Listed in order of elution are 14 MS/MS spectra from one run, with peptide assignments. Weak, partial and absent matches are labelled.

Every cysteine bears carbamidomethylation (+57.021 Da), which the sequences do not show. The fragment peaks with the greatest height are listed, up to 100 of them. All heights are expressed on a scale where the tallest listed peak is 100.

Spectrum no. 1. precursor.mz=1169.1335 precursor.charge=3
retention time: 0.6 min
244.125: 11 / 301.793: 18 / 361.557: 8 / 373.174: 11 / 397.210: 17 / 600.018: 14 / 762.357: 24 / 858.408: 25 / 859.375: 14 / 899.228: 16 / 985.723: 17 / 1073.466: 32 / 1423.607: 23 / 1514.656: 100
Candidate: no peptide assigned

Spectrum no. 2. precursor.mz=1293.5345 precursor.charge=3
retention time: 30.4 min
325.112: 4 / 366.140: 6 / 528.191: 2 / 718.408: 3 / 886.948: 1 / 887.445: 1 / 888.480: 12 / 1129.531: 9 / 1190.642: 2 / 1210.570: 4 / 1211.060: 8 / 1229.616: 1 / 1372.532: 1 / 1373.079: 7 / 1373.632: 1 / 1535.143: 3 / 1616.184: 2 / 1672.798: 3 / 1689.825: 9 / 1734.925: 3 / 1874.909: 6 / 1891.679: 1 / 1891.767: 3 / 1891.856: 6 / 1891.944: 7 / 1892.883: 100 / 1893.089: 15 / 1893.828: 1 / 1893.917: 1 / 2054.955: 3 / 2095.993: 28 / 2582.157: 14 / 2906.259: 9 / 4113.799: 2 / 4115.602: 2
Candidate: unassigned

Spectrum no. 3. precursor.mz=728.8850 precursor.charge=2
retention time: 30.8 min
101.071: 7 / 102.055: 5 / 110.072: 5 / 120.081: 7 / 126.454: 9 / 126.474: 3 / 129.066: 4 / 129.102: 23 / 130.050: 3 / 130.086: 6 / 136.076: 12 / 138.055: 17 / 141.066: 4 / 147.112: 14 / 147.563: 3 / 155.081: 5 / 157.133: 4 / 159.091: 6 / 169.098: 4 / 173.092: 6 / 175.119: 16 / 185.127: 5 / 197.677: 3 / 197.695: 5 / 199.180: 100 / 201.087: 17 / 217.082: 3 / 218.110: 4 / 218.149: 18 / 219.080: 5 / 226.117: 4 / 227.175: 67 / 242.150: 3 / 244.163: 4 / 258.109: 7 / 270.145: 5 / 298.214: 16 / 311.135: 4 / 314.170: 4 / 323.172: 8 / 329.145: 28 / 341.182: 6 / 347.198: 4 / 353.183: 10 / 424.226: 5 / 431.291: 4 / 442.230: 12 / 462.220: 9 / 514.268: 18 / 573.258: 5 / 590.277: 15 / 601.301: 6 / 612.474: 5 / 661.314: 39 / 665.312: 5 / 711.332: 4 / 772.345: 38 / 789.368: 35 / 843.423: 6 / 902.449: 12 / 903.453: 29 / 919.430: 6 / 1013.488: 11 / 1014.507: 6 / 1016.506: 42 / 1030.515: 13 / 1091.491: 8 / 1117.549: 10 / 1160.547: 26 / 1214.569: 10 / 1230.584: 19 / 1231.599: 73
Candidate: no confident match

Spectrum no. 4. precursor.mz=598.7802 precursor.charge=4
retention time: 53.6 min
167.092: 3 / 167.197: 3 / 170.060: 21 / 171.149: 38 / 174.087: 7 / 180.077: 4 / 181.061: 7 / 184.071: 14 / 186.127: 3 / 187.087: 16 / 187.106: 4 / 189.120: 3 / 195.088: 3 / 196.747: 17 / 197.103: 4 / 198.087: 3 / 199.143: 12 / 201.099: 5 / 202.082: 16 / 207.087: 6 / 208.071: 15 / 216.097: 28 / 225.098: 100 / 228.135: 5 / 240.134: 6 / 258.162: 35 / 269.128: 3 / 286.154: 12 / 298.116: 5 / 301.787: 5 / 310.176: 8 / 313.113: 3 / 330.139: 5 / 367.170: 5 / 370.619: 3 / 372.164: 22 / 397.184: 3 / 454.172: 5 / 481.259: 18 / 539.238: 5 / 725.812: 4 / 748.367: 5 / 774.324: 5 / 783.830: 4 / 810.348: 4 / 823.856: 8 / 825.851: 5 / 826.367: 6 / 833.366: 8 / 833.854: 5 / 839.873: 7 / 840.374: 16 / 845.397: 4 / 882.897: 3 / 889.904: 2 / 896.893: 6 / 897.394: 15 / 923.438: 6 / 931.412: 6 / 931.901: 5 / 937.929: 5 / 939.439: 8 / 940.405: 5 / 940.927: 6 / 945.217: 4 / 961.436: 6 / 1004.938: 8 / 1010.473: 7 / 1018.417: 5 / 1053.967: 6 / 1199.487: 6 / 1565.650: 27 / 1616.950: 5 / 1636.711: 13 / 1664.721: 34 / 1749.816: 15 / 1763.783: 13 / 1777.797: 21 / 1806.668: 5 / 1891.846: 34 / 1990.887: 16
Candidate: unknown

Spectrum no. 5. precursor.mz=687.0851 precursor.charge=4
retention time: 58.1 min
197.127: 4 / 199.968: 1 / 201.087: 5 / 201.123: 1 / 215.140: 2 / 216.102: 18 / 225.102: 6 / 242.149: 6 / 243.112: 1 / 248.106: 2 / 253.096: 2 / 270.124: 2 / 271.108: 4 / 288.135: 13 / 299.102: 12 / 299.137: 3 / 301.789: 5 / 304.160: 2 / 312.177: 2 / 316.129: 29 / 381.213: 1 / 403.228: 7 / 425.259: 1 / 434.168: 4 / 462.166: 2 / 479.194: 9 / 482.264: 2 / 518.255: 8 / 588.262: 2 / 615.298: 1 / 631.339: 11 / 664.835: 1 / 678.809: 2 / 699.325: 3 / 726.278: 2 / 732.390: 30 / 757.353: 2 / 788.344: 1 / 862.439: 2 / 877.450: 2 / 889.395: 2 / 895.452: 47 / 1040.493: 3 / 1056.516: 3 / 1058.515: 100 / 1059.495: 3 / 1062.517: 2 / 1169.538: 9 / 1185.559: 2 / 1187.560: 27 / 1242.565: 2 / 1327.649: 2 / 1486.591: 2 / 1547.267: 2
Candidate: AEYEKLQAEVEQAAENQNFQLHR (0.90)
Labelled peaks: 201.087 -> b2; 312.177 -> y2; 425.259 -> y3; 862.439 -> b7; 1056.516 -> y8; 1062.517 -> b9; 1185.559 -> y9; 1327.649 -> y11

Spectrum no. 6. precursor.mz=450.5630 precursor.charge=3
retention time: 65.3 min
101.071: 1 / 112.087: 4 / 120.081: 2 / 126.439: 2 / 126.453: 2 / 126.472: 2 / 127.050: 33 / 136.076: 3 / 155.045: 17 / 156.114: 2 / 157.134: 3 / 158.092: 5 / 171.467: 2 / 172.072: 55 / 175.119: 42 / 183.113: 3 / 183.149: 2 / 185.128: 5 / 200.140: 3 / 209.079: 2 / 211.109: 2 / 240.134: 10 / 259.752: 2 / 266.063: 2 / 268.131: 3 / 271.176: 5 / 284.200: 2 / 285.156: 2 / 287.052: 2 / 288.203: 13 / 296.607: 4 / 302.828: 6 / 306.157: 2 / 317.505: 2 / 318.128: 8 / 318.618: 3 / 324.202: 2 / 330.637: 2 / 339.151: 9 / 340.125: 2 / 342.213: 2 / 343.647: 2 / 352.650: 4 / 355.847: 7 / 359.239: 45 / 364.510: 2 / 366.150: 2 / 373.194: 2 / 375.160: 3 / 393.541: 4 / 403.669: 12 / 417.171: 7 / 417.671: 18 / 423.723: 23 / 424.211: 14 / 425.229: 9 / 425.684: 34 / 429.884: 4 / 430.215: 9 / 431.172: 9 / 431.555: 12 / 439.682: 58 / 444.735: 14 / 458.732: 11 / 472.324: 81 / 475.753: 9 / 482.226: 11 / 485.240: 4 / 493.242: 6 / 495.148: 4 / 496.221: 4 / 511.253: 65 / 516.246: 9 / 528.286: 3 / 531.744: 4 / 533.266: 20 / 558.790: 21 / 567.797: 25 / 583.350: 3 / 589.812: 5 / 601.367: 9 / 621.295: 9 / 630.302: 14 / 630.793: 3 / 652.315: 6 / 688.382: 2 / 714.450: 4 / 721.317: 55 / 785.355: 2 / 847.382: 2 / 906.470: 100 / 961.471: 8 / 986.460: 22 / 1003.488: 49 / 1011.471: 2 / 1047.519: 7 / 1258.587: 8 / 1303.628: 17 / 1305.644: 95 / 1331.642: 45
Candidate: ADNTSYPEALLR (0.35); or ADNTSYPELALR (0.25)
Two adjacent residues could be the other way round.
Labelled peaks for the leading candidate: 112.087 -> immonium R-NH3; 136.076 -> immonium Y; 158.092 -> y1-NH3; 175.119 -> y1; 271.176 -> y2-NH3; 288.203 -> y2; 472.324 -> y4; 583.350 -> y5-H2O; 601.367 -> y5

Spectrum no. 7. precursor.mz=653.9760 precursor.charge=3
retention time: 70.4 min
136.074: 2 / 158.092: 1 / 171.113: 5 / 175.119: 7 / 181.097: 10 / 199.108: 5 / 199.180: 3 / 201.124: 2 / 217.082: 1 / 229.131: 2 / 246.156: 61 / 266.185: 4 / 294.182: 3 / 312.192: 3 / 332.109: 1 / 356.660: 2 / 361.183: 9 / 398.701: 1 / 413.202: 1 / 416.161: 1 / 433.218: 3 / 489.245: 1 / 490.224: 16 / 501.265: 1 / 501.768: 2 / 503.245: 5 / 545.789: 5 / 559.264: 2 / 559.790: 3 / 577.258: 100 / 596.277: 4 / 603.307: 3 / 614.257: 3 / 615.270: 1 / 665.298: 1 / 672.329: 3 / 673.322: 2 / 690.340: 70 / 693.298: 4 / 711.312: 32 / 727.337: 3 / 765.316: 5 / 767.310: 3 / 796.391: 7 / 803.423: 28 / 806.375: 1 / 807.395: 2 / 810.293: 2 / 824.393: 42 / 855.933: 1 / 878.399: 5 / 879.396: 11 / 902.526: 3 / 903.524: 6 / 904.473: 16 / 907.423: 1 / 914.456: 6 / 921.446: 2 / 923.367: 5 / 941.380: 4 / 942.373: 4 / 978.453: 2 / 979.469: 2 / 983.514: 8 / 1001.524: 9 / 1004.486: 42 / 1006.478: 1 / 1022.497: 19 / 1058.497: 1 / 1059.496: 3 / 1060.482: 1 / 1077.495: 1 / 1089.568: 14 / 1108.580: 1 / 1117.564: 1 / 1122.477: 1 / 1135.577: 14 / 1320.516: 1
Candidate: not identified

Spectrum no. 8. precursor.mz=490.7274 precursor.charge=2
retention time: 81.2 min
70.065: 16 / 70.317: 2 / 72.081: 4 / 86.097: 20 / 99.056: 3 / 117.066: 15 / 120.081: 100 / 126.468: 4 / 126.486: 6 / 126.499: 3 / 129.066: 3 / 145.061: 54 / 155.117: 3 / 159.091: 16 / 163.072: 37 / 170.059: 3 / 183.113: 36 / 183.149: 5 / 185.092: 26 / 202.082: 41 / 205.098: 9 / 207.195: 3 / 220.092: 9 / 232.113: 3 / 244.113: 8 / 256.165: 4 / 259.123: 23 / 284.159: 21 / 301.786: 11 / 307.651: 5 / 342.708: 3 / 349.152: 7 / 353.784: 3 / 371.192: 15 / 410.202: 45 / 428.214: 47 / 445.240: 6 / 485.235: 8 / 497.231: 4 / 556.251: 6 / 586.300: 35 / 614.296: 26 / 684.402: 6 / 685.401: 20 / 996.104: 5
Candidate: not identified

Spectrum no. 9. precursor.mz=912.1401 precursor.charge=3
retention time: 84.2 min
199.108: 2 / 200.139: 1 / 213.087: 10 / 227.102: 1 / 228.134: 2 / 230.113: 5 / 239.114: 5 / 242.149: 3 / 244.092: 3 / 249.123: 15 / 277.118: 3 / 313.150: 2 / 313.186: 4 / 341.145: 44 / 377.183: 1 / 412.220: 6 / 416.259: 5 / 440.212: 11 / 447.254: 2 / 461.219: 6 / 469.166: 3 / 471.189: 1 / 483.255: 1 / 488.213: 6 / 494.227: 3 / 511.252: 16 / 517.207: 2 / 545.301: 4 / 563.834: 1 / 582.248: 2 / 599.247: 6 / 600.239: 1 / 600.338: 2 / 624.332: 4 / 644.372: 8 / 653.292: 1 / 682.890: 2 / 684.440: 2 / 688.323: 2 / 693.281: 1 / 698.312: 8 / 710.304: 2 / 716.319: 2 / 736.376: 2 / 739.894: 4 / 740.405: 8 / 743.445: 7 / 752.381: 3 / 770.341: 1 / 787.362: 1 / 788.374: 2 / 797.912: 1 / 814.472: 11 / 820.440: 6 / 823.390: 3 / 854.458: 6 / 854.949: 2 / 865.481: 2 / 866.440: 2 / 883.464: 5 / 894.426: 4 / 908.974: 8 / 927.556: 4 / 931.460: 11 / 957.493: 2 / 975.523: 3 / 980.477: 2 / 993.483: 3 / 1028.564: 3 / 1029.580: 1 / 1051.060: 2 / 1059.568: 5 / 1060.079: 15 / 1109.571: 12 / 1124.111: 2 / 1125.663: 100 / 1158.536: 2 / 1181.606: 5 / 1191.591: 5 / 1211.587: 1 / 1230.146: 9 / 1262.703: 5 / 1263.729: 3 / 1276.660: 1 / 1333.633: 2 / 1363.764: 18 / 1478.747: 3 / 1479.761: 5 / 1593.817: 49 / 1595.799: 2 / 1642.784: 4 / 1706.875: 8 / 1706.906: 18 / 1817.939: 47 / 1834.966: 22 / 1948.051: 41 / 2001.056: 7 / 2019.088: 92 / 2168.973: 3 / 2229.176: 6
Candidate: none found

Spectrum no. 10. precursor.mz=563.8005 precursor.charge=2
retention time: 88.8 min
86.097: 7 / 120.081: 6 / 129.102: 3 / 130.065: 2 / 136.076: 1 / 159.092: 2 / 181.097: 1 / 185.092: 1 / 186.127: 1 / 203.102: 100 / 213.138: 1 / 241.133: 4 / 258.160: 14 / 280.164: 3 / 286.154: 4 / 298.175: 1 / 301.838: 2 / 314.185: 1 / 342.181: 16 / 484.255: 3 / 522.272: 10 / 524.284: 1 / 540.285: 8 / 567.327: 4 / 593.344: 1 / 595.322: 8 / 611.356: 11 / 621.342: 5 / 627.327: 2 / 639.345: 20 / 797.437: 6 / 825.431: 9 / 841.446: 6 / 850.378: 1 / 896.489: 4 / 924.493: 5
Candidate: no reliable match

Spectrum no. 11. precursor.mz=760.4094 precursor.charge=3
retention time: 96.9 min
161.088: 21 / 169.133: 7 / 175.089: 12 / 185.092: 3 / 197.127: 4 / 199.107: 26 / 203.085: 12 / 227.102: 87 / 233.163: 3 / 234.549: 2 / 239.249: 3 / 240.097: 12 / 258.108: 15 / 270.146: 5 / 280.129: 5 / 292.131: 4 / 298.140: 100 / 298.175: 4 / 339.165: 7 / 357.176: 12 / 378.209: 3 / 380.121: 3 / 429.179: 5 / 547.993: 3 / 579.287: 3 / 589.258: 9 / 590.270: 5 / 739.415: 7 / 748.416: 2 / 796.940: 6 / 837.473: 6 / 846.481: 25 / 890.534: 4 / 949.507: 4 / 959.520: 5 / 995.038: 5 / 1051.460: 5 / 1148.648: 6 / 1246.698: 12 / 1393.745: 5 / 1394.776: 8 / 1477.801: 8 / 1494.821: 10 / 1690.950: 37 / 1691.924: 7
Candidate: no peptide assigned

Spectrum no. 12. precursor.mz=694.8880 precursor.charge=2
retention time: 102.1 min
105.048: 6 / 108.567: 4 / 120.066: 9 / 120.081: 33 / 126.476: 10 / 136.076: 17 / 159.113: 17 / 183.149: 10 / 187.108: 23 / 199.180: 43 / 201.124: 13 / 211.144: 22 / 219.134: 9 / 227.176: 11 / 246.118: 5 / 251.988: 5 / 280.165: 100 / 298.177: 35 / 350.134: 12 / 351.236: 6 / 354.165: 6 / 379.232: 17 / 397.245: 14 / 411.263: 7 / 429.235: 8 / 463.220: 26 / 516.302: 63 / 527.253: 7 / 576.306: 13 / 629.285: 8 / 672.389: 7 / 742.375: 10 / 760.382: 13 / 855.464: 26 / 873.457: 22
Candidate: none found

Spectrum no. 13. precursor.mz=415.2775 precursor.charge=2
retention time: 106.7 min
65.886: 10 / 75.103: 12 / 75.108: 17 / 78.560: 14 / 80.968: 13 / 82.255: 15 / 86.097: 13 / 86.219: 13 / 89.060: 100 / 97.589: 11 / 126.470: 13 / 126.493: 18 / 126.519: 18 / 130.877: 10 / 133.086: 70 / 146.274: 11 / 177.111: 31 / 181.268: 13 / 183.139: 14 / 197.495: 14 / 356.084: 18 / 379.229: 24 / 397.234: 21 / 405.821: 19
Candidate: no reliable match

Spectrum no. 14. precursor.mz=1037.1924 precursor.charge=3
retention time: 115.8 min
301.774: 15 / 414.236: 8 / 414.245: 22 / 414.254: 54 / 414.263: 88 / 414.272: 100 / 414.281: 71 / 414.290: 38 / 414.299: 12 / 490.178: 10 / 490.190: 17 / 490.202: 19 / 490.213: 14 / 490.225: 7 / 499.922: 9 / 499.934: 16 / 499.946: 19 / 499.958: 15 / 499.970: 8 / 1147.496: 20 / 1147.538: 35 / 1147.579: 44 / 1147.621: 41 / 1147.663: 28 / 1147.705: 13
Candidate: no confident match

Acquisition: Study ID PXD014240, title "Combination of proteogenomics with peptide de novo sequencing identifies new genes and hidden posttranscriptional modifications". The sample was sourced from Sordaria macrospora. Sample conditions: strain: R19027 (wild type); genotype: wild type; genome: PRJNA391581; material: mycelium; time: 7 days; medium: BMM liquid medium; method: trypsin digestion, pH 8. Digestion protease: trypsin.